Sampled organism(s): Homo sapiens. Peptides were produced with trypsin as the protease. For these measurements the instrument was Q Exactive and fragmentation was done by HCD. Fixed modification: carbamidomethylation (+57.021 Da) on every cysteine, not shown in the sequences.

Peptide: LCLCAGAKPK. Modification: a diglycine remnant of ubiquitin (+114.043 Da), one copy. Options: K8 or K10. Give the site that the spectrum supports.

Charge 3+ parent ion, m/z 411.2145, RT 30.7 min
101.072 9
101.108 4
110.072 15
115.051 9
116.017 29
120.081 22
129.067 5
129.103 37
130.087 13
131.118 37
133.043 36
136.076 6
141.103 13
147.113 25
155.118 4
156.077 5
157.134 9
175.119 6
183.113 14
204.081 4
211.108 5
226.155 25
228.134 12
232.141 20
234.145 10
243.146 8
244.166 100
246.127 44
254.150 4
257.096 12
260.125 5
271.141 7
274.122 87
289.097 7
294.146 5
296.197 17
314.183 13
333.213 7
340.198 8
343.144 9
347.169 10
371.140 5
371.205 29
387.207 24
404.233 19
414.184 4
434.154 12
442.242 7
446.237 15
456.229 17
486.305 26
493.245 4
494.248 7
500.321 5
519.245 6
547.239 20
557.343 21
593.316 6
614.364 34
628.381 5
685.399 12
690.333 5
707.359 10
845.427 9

The modification is assigned to K8: LCLCAGAK[GG]PK. Evidence: y1+ at 147.113 and y2+ at 244.166. Fits K8. Does not fit K10.

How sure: 0.99
Assignments:
101.072  int AG-CO
101.108  K immonium
129.067  int AG
129.103  y1-H2O+
130.087  y1-NH3+
133.043  C(cam) immonium
147.113  y1+
226.155  y2-H2O+
244.166  y2+
246.127  a2+
274.122  b2+
289.097  int CAG
314.183  int AK[GG]
340.198  int K[GG]P
371.205  int GAK[GG]
387.207  b3+
434.154  int CLC
442.242  int AGAK[GG]
486.305  y3+
519.245  a4+
547.239  b4+
557.343  y4+
614.364  y5+
685.399  y6+
845.427  y7+